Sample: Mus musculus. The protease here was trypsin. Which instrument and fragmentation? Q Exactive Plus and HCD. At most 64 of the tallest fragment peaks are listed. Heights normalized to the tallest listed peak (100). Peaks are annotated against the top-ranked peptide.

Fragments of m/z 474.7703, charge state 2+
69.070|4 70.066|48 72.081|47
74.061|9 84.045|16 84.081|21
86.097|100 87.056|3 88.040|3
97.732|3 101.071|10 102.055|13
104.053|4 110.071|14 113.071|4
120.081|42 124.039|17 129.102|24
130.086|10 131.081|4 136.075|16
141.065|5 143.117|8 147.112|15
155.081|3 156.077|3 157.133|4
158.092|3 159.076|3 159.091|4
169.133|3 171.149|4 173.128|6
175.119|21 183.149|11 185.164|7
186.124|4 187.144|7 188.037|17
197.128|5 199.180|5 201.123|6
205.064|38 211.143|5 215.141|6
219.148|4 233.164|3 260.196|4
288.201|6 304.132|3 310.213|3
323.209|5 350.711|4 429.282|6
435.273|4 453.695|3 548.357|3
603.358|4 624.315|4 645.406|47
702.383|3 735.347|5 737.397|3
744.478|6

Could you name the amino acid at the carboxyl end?
Arginine (R).

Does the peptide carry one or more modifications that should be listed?
Yes. The peptide carries the following: oxidation on M2.

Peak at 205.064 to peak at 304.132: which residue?
The difference is 99.068, which corresponds to valine (V), residue mass 99.068.

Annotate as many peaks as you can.
175.119 -> y1 +R, 435.273 -> y3 +LF, 548.357 -> y4 +I, 645.406 -> y5 +P, 323.209 -> y5++, 744.478 -> y6 +V, 205.064 -> b2 +GM(ox), 304.132 -> b3 +V, 158.092 -> y1-NH3, 141.065 -> b2-CH4SO, 169.133 -> VP-CO internal, 183.149 -> PI-CO internal, 197.128 -> VP internal, 211.143 -> PI internal, 310.213 -> VPI internal, 70.066 -> imm(P), 72.081 -> imm(V), 86.097 -> imm(L/I), 104.053 -> imm(M), 120.081 -> imm(F)

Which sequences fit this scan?
GM(ox)VPILFR
P(correct): 99%

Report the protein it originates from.
Mitochondrial nicotinamide adenine dinucleotide transporter SLC25A51 (Slc25a51, Q5HZI9), residues 176 to 183.